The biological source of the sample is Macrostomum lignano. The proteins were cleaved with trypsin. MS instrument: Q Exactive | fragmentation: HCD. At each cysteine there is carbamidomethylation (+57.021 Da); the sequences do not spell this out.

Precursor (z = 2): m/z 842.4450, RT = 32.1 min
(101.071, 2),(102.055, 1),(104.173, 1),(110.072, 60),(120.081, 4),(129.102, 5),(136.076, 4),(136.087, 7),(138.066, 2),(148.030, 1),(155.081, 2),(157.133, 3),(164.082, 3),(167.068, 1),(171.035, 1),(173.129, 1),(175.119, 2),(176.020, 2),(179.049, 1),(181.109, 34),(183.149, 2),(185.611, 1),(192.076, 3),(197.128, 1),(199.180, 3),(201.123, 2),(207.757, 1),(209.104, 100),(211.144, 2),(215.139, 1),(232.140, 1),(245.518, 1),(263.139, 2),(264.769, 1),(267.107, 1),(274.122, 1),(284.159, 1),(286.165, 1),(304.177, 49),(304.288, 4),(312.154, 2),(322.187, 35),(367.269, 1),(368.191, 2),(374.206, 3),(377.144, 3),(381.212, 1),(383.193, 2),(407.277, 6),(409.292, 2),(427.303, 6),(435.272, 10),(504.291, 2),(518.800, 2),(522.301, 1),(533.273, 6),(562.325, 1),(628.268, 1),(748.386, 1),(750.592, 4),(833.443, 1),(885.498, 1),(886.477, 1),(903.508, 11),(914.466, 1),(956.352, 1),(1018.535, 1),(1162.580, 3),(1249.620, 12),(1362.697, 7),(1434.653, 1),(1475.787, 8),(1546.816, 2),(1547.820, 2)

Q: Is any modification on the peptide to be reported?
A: Negative.

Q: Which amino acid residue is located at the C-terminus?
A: It is alanine (A).

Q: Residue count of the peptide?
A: 16 residues.

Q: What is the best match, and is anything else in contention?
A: HALISGSDQGRPLYVA
Reliability: confident, 99%

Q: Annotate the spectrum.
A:
- immonium Q, 101.07
- immonium H, 110.07
- immonium Y, 136.08
- IS-CO internal, 173.13
- a2, 181.11
- PL-CO internal, 183.15
- IS internal, 201.12
- b2, 209.10
- PL internal, 211.14
- YV internal, 263.14
- b3-H2O, 304.18
- b3, 322.19
- PLY internal, 374.21
- a4, 407.28
- b4, 435.27
- b5-H2O, 504.29
- b5, 522.30
- y5, 562.33
- b14++, 748.39
- p-H2O++, 833.44
- y8-NH3, 886.48
- y8, 903.51
- y9, 1018.54
- y11, 1162.58
- y12, 1249.62
- y13, 1362.70
- y14, 1475.79
- y15, 1546.82
- y15 isotope, 1547.82